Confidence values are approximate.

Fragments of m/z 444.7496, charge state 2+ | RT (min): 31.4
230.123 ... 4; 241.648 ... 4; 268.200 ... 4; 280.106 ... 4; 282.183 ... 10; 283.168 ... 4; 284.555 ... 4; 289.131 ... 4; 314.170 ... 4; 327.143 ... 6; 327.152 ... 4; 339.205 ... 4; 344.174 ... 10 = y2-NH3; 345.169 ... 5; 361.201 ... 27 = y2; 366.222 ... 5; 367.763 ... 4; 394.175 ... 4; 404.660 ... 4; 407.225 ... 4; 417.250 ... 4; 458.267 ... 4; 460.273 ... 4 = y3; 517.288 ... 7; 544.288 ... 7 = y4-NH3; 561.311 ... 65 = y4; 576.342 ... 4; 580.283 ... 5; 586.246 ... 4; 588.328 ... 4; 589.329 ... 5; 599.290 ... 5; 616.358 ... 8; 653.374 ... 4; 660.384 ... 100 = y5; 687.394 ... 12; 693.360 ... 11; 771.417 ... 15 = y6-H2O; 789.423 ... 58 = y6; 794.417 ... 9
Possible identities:
1) VEVTVWR	firm, 99%
PTMs: none
Error: -2.1 ppm
Share of listed intensity explained: 63%
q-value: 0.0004
Species: Caulobacter vibrioides
Neutral mass: 887.485 Da

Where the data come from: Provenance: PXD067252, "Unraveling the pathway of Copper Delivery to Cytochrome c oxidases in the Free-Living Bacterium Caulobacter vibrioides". Species of origin: Caulobacter vibrioides NA1000. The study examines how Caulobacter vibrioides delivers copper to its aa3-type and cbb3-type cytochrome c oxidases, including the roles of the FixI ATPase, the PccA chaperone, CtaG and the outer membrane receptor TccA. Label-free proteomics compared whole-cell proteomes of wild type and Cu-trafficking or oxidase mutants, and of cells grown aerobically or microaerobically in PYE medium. Experimental condition: strain: NA1000; material: whole cells. Protease: trypsin. Acquired on timsTOF Pro.